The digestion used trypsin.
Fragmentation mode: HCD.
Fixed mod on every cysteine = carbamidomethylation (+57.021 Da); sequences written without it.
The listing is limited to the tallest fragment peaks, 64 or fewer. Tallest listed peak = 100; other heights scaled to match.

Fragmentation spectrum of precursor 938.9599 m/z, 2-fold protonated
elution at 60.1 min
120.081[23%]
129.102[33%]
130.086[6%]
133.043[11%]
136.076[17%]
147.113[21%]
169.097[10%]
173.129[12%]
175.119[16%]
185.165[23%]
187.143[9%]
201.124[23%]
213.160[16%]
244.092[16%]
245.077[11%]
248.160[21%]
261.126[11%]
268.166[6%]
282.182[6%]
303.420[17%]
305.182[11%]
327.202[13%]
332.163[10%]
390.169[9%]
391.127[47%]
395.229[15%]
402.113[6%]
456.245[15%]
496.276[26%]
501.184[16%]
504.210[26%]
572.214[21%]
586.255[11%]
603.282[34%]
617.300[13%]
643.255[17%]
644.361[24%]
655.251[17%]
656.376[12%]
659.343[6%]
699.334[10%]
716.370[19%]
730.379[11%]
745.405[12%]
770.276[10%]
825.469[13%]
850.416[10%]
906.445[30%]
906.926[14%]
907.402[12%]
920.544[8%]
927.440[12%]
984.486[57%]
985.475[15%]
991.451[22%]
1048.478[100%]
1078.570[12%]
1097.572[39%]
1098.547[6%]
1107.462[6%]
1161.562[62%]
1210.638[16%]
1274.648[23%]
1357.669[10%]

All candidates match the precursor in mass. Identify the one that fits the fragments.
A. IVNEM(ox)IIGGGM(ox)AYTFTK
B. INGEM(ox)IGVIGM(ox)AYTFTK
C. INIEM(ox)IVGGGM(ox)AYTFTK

Which one? A, IVNEM(ox)IIGGGM(ox)AYTFTK. Matched fragment ions of the b and y series: 15 for A, 6 for B and 9 for C.

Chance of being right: 99%
Ion assignments:
120.081 → F immonium
129.102 → y1-H2O
130.086 → y1-NH3
136.076 → Y immonium
147.113 → y1
185.165 → a2
213.160 → b2
244.092 → internal NE
248.160 → y2
261.126 → internal M(ox)I
327.202 → b3
390.169 → internal EM(ox)I
391.127 → internal NEM(ox)
395.229 → y3
456.245 → b4
496.276 → y4
504.210 → internal NEM(ox)I
586.255 → b5-NH3
603.282 → b5
659.343 → y5
699.334 → b6-NH3
716.370 → b6
730.379 → y6
984.486 → y10-CH4SO
991.451 → y9
1048.478 → y10
1161.562 → y11
1274.648 → y12